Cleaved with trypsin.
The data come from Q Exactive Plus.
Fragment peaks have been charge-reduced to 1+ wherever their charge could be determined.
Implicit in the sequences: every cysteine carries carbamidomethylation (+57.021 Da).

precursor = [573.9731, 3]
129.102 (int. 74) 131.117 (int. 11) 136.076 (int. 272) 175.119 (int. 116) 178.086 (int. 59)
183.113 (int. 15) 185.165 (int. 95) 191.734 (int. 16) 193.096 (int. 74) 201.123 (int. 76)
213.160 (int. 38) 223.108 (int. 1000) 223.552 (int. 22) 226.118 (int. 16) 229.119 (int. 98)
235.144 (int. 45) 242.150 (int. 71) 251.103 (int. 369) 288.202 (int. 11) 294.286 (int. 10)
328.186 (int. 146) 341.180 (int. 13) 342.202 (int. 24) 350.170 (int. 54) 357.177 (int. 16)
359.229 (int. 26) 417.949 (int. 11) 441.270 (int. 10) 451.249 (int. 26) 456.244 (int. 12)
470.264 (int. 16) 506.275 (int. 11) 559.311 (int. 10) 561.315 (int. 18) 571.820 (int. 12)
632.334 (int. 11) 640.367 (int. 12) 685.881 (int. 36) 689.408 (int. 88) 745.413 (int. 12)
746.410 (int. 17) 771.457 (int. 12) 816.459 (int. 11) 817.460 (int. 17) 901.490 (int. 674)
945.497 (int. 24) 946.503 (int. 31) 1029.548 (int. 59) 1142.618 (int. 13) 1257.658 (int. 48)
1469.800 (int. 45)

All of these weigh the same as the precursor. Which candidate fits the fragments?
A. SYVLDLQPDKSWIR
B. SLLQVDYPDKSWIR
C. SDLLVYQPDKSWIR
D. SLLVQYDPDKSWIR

SYVLDLQPDKSWIR, listed as A.

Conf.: 99%
Peak labels: 223.108 = a2, 901.490 = y7, 251.103 = b2, 136.076 = imm Y, 328.186 = internal VLD, 175.119 = y1, 229.119 = internal LD, 185.165 = internal VL-CO, 689.408 = y5, 201.123 = internal LD-CO, 242.150 = internal LQ, 1029.548 = y8, 350.170 = b3, 1257.658 = y10, 1469.800 = y12, 213.160 = internal VL, 685.881 = y11²⁺, 451.249 = y7²⁺, 342.202 = internal LDL, 561.315 = y4, 470.264 = internal LDLQ, 226.118 = internal QP, 357.177 = internal DLQ, 341.180 = internal PDK, 571.820 = y9²⁺, 288.202 = y2, 506.275 = y8-H2O²⁺, 441.270 = internal VLDL